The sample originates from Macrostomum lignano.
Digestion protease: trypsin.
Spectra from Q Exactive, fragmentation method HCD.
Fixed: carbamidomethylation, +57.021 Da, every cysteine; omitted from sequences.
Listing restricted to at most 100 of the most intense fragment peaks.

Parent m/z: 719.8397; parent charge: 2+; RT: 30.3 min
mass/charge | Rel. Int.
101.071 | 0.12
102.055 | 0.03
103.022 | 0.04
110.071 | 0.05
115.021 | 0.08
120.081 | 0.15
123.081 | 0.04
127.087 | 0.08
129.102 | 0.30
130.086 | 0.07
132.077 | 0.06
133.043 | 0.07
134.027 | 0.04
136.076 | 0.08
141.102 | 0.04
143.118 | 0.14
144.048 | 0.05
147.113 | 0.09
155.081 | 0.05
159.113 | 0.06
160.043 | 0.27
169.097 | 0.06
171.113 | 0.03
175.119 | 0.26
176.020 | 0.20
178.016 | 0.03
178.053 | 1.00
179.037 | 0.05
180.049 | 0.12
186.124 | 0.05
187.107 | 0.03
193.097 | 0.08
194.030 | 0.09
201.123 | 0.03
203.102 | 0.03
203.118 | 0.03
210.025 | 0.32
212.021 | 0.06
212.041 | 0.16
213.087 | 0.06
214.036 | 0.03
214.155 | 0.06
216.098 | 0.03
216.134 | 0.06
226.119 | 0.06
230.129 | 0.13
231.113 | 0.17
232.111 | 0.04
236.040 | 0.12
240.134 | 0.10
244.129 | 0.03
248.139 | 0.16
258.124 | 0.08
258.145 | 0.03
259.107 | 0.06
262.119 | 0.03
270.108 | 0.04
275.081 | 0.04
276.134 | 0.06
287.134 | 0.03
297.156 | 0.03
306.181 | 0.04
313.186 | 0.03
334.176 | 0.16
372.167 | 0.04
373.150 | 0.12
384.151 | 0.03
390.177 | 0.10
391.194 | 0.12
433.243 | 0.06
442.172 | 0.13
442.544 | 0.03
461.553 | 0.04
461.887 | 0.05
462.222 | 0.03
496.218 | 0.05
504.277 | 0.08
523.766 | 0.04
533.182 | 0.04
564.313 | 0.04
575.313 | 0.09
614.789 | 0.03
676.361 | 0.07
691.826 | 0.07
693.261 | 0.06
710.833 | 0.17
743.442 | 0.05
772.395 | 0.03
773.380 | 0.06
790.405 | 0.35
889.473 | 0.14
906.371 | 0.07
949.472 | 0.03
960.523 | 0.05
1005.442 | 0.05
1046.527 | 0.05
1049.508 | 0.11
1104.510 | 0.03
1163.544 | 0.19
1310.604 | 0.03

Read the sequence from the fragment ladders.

The 2+ precursor at m/z 719.8397 corresponds to a neutral mass of 1437.665 Da.

The y-ion series, read from the C-terminus, with a start of 19.018 (water plus a proton):
y1 175.119: +156.101 = R
y3 391.194: +216.075 = a gap consistent with D + T, or E + S
y4 504.277: +113.083 = L/I
y5 575.313: +71.036 = A
y6 676.361: +101.048 = T
y7 790.405: +114.044 = N
y8 889.473: +99.068 = V
y9 1049.508: +160.035 = C(+57.02)
y10 1163.544: +114.036 = N
y11 1310.604: +147.060 = F
Last y ion to whole peptide (MH+): 128.07 = Q

b-ion series, N-terminus onward, starting at 1.007 (a proton):
b2 276.134: +275.127 = a gap consistent with F + Q, or K + M(+15.99)
b3 390.177: +114.043 = N

The steps fix QFNCVNTAL{216.075}R, where a mass stands for residues that they leave open. Each L may be isoleucine.

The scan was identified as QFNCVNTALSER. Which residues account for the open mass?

- SE: calculated 216.075, observed 216.075
Calculated mass 1437.667 Da; observed 1437.665 Da.

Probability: 99%
Fragment assignments:
a1	101.071
imm E	102.055
imm F	120.081
imm C(cam)	133.043
y1	175.119
a2	248.139
b2-H2O	258.124
b2-NH3	259.107
b2	276.134
y2-NH3	287.134
b3-H2O	372.167
b3-NH3	373.150
b3	390.177
y3	391.194
y4	504.277
b4-NH3	533.182
y5	575.313
y6	676.361
precursor-H2O²⁺	710.833
y7-H2O	772.395
y7-NH3	773.380
y7	790.405
y8	889.473
y9	1049.508
y10	1163.544
y11	1310.604